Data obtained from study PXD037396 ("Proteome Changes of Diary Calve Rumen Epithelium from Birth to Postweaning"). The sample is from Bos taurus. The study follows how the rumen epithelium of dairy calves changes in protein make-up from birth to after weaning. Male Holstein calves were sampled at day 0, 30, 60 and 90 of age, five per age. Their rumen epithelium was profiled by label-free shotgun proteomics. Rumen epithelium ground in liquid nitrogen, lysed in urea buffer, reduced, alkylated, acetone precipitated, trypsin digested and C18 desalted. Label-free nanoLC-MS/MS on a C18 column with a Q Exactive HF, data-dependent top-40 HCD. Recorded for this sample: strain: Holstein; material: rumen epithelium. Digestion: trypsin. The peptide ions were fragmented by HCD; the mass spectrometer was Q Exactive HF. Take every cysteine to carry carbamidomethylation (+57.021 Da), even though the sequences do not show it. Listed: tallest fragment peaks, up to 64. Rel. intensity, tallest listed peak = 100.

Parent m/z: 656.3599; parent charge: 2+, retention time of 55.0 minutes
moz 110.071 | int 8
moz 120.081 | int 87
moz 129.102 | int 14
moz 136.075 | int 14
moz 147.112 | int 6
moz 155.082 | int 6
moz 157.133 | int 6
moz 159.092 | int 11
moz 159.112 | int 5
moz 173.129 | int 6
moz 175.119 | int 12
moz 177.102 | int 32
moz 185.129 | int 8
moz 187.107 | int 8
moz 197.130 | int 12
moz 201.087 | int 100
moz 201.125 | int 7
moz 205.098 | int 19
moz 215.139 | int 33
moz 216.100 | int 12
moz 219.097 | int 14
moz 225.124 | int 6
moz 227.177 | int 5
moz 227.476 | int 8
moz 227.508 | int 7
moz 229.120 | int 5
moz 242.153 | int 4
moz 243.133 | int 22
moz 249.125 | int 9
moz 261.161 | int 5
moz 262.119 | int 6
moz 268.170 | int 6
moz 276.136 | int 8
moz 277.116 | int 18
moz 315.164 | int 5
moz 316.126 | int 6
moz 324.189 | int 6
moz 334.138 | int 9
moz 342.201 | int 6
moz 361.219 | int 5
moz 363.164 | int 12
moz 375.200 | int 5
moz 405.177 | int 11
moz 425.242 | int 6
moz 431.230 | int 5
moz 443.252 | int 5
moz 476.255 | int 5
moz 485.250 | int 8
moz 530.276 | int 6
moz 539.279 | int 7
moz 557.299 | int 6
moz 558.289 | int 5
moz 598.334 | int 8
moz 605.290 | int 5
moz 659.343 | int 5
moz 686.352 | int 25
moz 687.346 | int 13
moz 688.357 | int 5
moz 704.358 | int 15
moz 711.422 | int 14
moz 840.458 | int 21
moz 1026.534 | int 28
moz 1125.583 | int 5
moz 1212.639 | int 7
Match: VSVWELLFYR
Posterior probability: 99%
Modified residues: none | Intensity explained: 28% | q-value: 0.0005 | Source protein: Epiplakin 1 (EPPK1, A0A3Q1LMV9) | Precursor neutral mass: 1310.705 Da | Stretches of unproven order: F8-Y9
Explained peaks: 175.119 = y1; 485.250 = y3; 598.334 = y4; 711.422 = y5; 840.458 = y6; 1026.534 = y7; 1212.639 = y9; 187.107 = b2; 159.112 = a2; 120.081 = immonium F; 136.075 = immonium Y; 159.092 = immonium W